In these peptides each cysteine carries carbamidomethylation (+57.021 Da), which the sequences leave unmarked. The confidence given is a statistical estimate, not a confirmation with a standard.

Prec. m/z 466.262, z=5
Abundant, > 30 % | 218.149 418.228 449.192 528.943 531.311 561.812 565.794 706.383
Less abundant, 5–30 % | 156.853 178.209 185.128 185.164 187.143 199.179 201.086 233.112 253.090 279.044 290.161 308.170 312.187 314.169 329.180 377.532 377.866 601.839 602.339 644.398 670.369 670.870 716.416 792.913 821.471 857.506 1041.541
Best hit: FGIHPVAGRLPGHMNVLLAEAK (very likely, 90%)
Modifications: none | Theoretical neutral mass: 2326.2732 Da | Cleavages seen: 8 of 21 | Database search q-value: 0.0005 | Order not fixed by the main ion series: F1-G12, A19-E20, A21-K22
Fragment annotation:
218.149	y2
418.228	y4
531.311	y5
644.398	y6
857.506	y8
601.839	b12++
670.369	b13++
792.913	b15++
528.943	b15+++
329.180	y3-H2O
185.128	int. LA
201.086	int. AE
308.170	int. GIH
314.169	int. LAE
602.339	b12++ isotope
670.870	b13++ isotope

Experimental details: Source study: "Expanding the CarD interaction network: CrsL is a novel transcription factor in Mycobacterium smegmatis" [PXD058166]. Species of origin: Mycolicibacterium smegmatis. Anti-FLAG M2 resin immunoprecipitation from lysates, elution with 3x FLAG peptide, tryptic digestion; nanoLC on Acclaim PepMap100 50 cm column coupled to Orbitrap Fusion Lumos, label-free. Recorded for this sample: material: cells; genotype: CarD-FLAG; treatment: anhydrotetracycline induction; dose: 1 ng/mL anhydrotetracycline; time: stationary phase (24 h); medium: Middlebrook 7H9 with 0.2% glycerol and 0.05% Tween 80; extract: anti-FLAG immunoprecipitation eluate. The proteins had been digested by trypsin. Instrument and fragmentation method: Orbitrap Fusion Lumos, HCD.